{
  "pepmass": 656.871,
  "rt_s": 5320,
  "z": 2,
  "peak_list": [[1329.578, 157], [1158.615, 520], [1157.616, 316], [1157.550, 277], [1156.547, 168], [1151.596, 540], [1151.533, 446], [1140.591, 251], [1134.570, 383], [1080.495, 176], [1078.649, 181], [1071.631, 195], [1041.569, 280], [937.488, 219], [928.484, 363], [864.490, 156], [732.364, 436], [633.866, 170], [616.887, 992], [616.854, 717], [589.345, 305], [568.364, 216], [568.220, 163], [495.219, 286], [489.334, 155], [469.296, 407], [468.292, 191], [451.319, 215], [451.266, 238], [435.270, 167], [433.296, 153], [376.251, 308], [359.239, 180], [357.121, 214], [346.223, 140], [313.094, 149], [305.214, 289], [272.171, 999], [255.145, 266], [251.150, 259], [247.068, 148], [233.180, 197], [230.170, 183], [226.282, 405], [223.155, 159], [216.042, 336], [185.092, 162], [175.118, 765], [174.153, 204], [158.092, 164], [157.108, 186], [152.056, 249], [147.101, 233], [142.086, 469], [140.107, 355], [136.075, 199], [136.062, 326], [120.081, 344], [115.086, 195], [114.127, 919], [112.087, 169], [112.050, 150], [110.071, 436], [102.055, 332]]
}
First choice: (tmtpro)-ALY(ph)PVIPR
Confidence: very strong, 99%
Molecular formula: C53[13C]7H99N12[15N]2O16P
Intensity explained: 26%
Cleavages seen: 6 of 7
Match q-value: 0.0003
Protein's organism: Homo sapiens
Neutral mass: 1311.727 Da
Peak annotations:
ion	m/z
y1	175.118
y2	272.171
y7	937.488
b1	376.251
b2	489.334
b3	732.364
b5	928.484
b6	1041.569
y1-18	157.108
y1-17	158.092
y2-17	255.145
immonium R-17	112.087
immonium Y	136.075
immonium Y(ph)	216.042
intact tag	305.214

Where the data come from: Sample from Homo sapiens. Recorded for this sample: material: cultured cancer cells; medium: RPMI-1640 with 10% FBS; extract: phosphotyrosine peptide immunoprecipitation then Fe-NTA enrichment. Proteolysis: trypsin. Acquired on Orbitrap Exploris 480 with HCD.